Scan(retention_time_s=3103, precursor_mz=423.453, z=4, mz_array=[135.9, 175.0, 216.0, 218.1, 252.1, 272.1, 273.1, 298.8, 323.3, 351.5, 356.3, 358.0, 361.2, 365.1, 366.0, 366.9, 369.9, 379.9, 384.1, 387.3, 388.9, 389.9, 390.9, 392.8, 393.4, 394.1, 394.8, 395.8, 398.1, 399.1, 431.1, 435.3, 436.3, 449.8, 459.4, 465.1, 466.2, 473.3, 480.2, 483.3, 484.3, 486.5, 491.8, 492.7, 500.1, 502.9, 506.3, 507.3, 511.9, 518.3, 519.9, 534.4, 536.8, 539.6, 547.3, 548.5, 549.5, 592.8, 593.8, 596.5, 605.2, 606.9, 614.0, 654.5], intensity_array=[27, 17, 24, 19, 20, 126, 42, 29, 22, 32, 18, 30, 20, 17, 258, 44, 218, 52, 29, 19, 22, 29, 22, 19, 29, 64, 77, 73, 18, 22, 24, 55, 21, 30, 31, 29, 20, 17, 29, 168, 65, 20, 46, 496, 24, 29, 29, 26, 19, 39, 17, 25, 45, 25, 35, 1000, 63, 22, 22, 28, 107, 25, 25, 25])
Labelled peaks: 272.1: y2 +PR, 435.3: y3 +Y, 548.5: y8(2+), 605.2: y9(2+) +I, 492.7: y12(3+) +PAV, 216.0: b2 +TN, 384.1: b4 +PA, 483.3: b5 +V, 366.0: y8(3+) or b4-H2O, 436.3: y3 M+1, 484.3: b5 M+1
Matches:
  TNPAVIPIEC[Carbamidomethyl]HYPR, carrying an aluminium ion in place of three protons (+23.958 Da) at an undetermined site: 90%

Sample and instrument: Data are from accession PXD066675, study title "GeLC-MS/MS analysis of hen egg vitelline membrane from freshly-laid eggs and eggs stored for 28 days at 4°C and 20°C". This one is from Gallus gallus. The study asks how the proteome of the hen egg vitelline membrane changes during 28 days of egg storage at 4 °C and at 20 °C. Membranes from freshly laid eggs and from stored eggs were pooled (six pools of four eggs per condition) and analysed by label-free GeLC-MS/MS in technical triplicate. Sample details: strain: Lohmann Tradition laying hens; material: egg vitelline membrane; time: 28 days storage; treatment: storage at 20 °C. Proteolytic enzyme: trypsin. Spectrometer: LTQ Orbitrap Velos. Fragments were measured at unit resolution, so match them within 0.5 m/z.